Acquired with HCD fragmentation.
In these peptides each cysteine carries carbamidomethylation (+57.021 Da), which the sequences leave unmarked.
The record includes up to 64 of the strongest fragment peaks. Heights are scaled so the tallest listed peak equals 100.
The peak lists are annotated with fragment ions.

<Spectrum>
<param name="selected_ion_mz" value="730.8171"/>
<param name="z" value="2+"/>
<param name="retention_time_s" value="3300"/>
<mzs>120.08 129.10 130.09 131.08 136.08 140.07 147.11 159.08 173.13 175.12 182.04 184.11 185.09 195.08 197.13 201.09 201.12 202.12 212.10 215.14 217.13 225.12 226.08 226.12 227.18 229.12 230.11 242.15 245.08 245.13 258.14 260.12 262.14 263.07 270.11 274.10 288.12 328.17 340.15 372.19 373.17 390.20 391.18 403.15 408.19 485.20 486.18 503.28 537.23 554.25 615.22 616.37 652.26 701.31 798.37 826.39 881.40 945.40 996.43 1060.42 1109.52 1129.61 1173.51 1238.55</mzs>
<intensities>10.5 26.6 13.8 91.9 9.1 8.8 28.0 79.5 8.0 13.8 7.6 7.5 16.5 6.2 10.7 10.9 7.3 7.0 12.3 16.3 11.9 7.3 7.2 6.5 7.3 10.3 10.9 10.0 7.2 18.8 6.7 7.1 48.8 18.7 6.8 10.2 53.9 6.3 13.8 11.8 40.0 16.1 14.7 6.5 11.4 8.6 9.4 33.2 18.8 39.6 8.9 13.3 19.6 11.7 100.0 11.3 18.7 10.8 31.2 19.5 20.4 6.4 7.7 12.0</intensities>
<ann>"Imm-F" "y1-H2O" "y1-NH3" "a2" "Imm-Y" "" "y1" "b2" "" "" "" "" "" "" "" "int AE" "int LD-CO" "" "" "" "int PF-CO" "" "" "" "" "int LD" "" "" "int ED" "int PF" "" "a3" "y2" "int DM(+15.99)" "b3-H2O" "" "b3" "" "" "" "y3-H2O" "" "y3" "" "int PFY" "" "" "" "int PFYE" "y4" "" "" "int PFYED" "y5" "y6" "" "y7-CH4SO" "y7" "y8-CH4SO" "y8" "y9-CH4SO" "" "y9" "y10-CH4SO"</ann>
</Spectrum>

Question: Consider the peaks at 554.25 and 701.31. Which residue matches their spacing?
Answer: A residue mass of 147.07, that of phenylalanine (F), matches the observed gap of 147.06.

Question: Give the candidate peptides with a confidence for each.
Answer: SAELDM(+15.99)PFYEDK
Estimated confidence: 99%

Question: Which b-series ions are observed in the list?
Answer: b2 and b3.

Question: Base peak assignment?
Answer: The ion y6 accounts for m/z 798.37: the last 6 residues (PFYEDK), charge 1+.

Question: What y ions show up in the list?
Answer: y1, y2, y3, y4, y5, y6, y7, y8 and y9.